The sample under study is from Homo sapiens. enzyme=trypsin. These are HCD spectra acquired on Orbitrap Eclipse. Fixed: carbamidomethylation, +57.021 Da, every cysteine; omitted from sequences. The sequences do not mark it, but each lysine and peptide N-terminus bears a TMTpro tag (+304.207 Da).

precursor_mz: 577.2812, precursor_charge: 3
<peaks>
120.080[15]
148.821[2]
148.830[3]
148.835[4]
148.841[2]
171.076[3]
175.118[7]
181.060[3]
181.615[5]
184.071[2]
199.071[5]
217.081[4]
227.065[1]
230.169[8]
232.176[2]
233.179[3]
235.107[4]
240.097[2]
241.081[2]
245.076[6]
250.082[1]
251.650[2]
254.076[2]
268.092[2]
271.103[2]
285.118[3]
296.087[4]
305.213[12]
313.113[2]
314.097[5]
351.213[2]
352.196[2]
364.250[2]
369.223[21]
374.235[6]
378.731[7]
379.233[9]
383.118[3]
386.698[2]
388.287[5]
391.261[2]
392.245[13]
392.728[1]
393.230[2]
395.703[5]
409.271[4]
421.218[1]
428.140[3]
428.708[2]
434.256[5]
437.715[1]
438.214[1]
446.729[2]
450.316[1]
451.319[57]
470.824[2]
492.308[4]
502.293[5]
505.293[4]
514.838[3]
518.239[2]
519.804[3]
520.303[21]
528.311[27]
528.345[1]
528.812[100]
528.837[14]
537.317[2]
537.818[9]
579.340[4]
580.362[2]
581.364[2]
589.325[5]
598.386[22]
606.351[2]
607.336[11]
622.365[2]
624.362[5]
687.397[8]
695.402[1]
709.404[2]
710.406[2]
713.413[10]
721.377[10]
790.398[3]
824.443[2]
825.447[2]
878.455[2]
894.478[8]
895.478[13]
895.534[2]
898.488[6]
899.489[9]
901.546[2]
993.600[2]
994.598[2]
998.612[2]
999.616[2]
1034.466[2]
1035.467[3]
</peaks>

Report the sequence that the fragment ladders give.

Precursor: m/z 577.2812; charge: 3+; neutral mass: 1728.822 Da.

y ladder, read from the C-terminal end, beginning with water plus a proton (19.018):
y1 451.319: +432.301 = K(+304.21)
y2 598.386: +147.067 = F
y3 713.413: +115.027 = D
The last y ion falls 1016.42 short of MH+, which corresponds to a gap, left open

Starting from a proton (1.007), the b series reads from the N-terminus:
b1 392.245: +391.238 = S with the terminal +304.21
b2 520.303: +128.058 = Q
b3 607.336: +87.033 = S
b4 721.377: +114.041 = N

The complement of y 713.413 lies 296.05 from b 721.377: a gap, left open

So far the sequence reads SQSN(296.05 Da)DFK, with masses in place of the unread parts.

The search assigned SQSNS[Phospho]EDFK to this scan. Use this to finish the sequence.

The gap of 296.05 is S[Phospho]E, calculated 296.041.
Peptide mass: 1728.822 Da (calculated).

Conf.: 0.99
What each peak is: F immonium 120.080, cleaved tag 305.213, a1 364.250, b1 392.245, y1 451.319, a2 492.308, b2-H2O 502.293, b2 520.303, a3 579.340, y2-NH3 581.364, b3-H2O 589.325, y2 598.386, b3 607.336, y3-H2O 695.402, y3 713.413, b4 721.377, b5-H3PO4 790.398, y4-H2O 824.443, y4-H2O M+1 825.447, b7-H3PO4 1034.466